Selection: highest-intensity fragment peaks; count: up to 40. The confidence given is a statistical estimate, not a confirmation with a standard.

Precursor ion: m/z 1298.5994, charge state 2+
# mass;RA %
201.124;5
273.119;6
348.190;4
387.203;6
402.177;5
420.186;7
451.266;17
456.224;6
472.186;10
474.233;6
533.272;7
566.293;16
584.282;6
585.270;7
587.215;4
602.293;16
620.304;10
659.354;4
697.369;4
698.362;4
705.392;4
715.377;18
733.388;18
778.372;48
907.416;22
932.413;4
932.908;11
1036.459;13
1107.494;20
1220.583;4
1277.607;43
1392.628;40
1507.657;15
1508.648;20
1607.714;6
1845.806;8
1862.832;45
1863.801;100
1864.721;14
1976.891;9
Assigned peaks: 451.27: y3 +YLR | 566.29: y4 +D | 778.37: y6 +PD | 907.42: y7 +E | 1036.46: y8 +E | 1107.49: y9 +A | 1220.58: y10 +L | 1277.61: y11 +G | 1392.63: y12 +N[Deamidated] | 1507.66: y13 +D | 1863.80: y16 +PC[Carbamidomethyl]V | 932.41: y16^2 | 1976.89: y17 +L | 201.12: b2 +SL | 348.19: b3 +F | 620.30: b6 +GSQ | 733.39: b7 +L | 1845.81: y16-H2O | 387.20: b4-H2O | 474.23: b5-H2O | 602.29: b6-H2O | 715.38: b7-H2O | 705.39: a7 | 273.12: internal GSQ | 420.19: internal FGSQ | 472.19: internal PC[Carbamidomethyl]VD | 587.22: internal PC[Carbamidomethyl]VDN[Deamidated] | 1508.65: y13+i
Match: SLFGSQLPC[Carbamidomethyl]VDN[Deamidated]GLAEEPDDYLR
Confidence: very strong, 99%
Mods: carbamidomethylation on C9 and deamidation on N12
Formula: C112H170N28O41S
Calculated monoisotopic mass: 2595.1799 Da
Error: +1.7 ppm
Share of listed intensity explained: 81%
Measured neutral mass: 2595.184 Da

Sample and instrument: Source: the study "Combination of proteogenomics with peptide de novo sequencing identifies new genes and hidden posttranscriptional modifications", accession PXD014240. The origin of the sample is Sordaria macrospora. Sample details: strain: R19027 (wild type); genotype: wild type; genome: PRJNA391581; material: mycelium; time: 7 days; medium: BMM liquid medium; method: trypsin digestion, pH 8. Peptides were generated by digestion with trypsin.